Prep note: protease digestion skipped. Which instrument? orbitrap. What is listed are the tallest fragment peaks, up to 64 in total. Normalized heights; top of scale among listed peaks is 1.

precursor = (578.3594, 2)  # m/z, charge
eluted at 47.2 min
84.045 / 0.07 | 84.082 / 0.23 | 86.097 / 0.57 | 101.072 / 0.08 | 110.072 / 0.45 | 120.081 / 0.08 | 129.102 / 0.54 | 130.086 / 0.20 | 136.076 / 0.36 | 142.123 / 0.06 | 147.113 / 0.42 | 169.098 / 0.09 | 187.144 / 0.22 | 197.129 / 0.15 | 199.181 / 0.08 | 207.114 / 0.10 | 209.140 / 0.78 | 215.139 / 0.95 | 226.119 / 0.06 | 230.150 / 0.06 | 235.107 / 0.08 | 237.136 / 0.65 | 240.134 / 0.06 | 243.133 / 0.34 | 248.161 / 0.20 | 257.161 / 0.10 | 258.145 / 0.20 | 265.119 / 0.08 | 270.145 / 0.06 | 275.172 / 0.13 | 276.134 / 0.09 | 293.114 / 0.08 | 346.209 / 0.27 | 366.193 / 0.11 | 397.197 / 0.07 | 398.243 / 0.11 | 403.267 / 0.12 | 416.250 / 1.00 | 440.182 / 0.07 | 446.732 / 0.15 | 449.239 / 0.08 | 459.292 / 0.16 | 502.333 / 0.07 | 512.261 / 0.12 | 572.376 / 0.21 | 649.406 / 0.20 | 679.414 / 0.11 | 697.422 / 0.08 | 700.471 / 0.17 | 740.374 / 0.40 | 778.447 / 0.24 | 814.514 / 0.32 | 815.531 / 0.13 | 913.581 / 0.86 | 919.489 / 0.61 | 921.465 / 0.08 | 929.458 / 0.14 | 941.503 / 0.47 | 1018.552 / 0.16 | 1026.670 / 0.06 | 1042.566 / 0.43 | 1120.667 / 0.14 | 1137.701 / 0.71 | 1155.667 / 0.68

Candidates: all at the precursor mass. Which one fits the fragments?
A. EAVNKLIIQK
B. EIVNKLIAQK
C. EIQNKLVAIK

It is B, EIVNKLIAQK.

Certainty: 99%
Identified fragments: Imm-E-H2O = 84.05, Imm-K-NH3 = 84.08, Imm-L/I = 86.10, Imm-Q = 101.07, y1-H2O = 129.10, y1-NH3 = 130.09, y1 = 147.11, a2 = 215.14, b2 = 243.13, y2-H2O = 257.16, y2-NH3 = 258.15, y2 = 275.17, y3 = 346.21, y4 = 459.29, y5 = 572.38, b6-H2O = 679.41, b6 = 697.42, y6 = 700.47, y7 = 814.51, y8 = 913.58, y9 = 1026.67
Probably mixed in: HVFQIDPATK, charge 2, m/z 578.31; its peaks: b2 = 237.14, y2 = 248.16, y4 = 416.25, b4 = 512.26, b6 = 740.37, y8 = 919.49, y9 = 1018.55